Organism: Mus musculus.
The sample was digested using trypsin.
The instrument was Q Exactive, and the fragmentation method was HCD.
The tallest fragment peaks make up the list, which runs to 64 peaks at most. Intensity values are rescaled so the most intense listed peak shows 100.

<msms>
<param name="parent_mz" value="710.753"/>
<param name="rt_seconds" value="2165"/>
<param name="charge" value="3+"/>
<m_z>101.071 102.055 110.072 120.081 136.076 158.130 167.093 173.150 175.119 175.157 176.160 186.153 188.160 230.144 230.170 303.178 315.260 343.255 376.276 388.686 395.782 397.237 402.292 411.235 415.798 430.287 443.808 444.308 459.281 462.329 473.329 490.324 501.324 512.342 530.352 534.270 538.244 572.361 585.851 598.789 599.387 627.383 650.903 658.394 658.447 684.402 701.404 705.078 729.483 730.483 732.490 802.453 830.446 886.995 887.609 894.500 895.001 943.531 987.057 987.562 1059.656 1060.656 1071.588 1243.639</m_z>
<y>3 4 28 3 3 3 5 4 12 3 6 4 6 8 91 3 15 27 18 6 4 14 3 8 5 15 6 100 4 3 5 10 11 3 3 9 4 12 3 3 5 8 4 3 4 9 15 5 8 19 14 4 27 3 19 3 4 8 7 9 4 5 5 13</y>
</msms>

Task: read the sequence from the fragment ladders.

Converting the precursor at m/z 710.753 (3+) to neutral mass gives 2129.237 Da.

y ladder (C-terminus first), start = water + proton (19.018):
y1 376.276: +357.258 = K(+229.16)
y? 887.609: +511.333 = residues not identified by this step
y? 1059.656: +172.047 = a gap consistent with D + G
The gap from the last y ion to the whole peptide (MH+) is 1070.59, which corresponds to residues not identified by this step

From the N-terminus, the b series, with one proton (1.007) as its origin:
b1 343.255: +342.248 = L/I with the terminal +229.16
b2 430.287: +87.032 = S
b3 501.324: +71.037 = A
b4 572.361: +71.037 = A
b5 701.404: +129.043 = E
b6 830.446: +129.042 = E
b7 943.531: +113.085 = L/I
b8 1071.588: +128.057 = Q
b10 1243.639: +172.051 = a gap consistent with D + G

Partial sequence: [+229.1629]-LSAAEELQ[gap 172.051][gap 511.333]K[+229.1629]. Each L may be isoleucine.

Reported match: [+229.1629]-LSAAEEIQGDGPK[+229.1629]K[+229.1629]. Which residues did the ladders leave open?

172.051: GD, 172.048 by calculation
511.333: GPK[+229.1629], 511.332 by calculation
Its calculated mass is 2129.230 Da, and the precursor gives 2129.237.

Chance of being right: 99%
Fragment matches: y4++ (444.308), whole tag (230.170), b6+ (830.446), b1+ (343.255), y4+ (887.609), y1+ (376.276), b5+ (701.404), a1+ (315.260), b2+ (430.287), b10+ (1243.639), b4+ (572.361), b3+ (501.324), b7+ (943.531), p-NH3+++ (705.078), b8+ (1071.588), a3+ (473.329), y3++ (415.798), y6+ 13C (1060.656), a6+ (802.453), y6+ (1059.656), y13++ 13C (895.001), imm. E (102.055), y8++ (650.903), y7-NH3++ (585.851), internal-GPK[+229.1629] (512.342), imm. Q (101.071), y13++ (894.500), a2+ (402.292)